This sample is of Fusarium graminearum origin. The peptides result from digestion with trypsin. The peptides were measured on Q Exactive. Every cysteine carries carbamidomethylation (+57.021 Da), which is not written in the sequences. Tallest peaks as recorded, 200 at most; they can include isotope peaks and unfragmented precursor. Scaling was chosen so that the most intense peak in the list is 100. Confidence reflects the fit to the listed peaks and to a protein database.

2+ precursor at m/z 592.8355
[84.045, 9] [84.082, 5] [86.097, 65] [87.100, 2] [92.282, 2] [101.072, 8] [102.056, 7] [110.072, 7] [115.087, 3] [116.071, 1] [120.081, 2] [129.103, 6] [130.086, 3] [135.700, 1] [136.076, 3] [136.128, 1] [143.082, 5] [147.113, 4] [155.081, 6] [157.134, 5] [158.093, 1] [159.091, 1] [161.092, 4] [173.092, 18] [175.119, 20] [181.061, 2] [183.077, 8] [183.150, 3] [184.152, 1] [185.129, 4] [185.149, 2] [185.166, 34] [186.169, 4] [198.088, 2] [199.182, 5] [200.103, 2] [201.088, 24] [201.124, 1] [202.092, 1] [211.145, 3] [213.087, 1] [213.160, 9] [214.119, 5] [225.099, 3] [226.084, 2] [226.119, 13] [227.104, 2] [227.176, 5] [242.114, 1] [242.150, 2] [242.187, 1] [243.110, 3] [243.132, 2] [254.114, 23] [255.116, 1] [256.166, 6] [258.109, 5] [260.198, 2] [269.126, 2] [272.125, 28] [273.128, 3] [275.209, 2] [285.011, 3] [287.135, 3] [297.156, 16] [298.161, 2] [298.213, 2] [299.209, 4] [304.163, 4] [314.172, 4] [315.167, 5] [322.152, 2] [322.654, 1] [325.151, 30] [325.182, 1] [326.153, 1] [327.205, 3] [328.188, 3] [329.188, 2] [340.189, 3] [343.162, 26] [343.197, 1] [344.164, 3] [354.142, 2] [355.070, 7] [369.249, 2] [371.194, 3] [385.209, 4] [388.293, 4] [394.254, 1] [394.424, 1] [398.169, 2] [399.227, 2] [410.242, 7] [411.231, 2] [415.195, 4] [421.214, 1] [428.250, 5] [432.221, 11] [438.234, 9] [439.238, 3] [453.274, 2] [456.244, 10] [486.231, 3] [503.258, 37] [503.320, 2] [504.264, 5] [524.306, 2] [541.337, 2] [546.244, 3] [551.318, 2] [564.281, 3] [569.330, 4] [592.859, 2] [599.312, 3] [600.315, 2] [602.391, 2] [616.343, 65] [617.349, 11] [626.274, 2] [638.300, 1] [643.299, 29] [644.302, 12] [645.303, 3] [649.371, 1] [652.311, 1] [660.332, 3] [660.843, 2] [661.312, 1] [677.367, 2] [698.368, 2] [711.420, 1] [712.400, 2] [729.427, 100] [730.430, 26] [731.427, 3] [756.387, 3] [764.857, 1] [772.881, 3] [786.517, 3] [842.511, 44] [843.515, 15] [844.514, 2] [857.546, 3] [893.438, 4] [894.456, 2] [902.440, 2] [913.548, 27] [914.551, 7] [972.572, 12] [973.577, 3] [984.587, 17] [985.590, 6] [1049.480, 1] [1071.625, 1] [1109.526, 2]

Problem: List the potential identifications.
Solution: EAAAIILAQER (confidence 0.99)

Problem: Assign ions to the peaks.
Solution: 175.119 [y1], 304.163 [y2], 432.221 [y3], 503.258 [y4], 616.343 [y5], 729.427 [y6], 842.511 [y7], 913.548 [y8], 984.587 [y9], 201.088 [b2], 272.125 [b3], 343.162 [b4], 456.244 [b5], 569.330 [b6], 158.093 [y1-NH3], 287.135 [y2-NH3], 415.195 [y3-NH3], 486.231 [y4-NH3], 599.312 [y5-NH3], 711.420 [y6-H2O], 712.400 [y6-NH3], 183.077 [b2-H2O], 254.114 [b3-H2O], 325.151 [b4-H2O], 438.234 [b5-H2O], 551.318 [b6-H2O], 102.056 [a1], 173.092 [a2], 315.167 [a4], 428.250 [a5], 541.337 [a6], 115.087 [internal AA-CO], 143.082 [internal AA], 157.134 [internal AI-CO], 185.129 [internal AI], 199.182 [internal II-CO], 200.103 [internal AQ], 214.119 [internal AAA], 227.176 [internal II], 256.166 [internal AAI], 258.109 [internal QE], 298.213 [internal AII], 327.205 [internal AAAI], 369.249 [internal AAII], 84.045 [imm. E-H2O], 86.097 [imm. L/I], 101.072 [imm. Q], 87.100 [imm. L/I isotope], 202.092 [b2 isotope], 255.116 [b3-H2O isotope], 273.128 [b3 isotope], 326.153 [b4-H2O isotope], 344.164 [b4 isotope], 439.238 [b5-H2O isotope], 504.264 [y4 isotope], 600.315 [y5-NH3 isotope], 617.349 [y5 isotope], 730.430 [y6 isotope], 843.515 [y7 isotope], 844.514 [y7 2nd isotope], 914.551 [y8 isotope], 985.590 [y9 isotope]
Probable second peptide in the scan: LVDAALVDLKK (2+, m/z 592.87): 147.113 [y1], 213.160 [b2], 275.209 [y2], 328.188 [b3], 388.293 [y3], 399.227 [b4], 503.320 [y4], 602.391 [y5], 857.546 [y8], 972.572 [y9]